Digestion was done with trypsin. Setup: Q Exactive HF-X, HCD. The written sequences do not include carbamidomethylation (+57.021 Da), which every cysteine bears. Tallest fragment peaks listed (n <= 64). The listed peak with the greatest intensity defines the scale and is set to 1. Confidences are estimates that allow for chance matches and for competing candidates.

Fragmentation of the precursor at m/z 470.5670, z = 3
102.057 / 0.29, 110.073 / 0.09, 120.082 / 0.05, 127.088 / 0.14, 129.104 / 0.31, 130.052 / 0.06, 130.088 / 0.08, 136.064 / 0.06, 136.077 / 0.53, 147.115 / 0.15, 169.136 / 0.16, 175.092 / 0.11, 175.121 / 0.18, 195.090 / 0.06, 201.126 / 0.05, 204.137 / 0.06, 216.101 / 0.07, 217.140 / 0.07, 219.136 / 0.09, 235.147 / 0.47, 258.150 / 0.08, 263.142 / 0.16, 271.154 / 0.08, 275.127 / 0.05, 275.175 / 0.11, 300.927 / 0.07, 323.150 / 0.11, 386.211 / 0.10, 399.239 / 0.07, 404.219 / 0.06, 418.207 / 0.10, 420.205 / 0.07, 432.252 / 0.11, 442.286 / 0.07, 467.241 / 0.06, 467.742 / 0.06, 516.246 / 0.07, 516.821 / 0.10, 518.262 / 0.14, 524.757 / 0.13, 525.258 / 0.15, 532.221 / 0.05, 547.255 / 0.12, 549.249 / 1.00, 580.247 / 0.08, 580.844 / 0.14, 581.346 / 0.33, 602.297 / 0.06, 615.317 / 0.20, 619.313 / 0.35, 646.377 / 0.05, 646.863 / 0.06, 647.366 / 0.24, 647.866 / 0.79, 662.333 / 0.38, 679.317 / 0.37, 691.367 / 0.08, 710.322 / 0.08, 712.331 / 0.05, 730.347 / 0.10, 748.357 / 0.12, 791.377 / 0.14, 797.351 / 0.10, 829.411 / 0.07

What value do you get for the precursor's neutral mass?
1408.679 Da, where the mass equals 3 times (m/z − 1.00728).

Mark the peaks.
y1+ = 147.115, y2+ = 275.175, y3+ = 404.219, y4+ = 518.262, y5+ = 619.313, y6+ = 748.357, b2+ = 271.154, b4+ = 549.249, b4++ = 275.127, b5+ = 662.333, b6+ = 791.377, y1-H2O+ = 129.104, y1-NH3+ = 130.088, y2-NH3+ = 258.150, y3-H2O+ = 386.211, y6-H2O+ = 730.347, b4-NH3+ = 532.221, imm(E) = 102.057, imm(Y) = 136.077

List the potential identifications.
NRYDLETNEQK
Estimated probability: 99%

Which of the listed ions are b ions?
b2, b4, b5 and b6.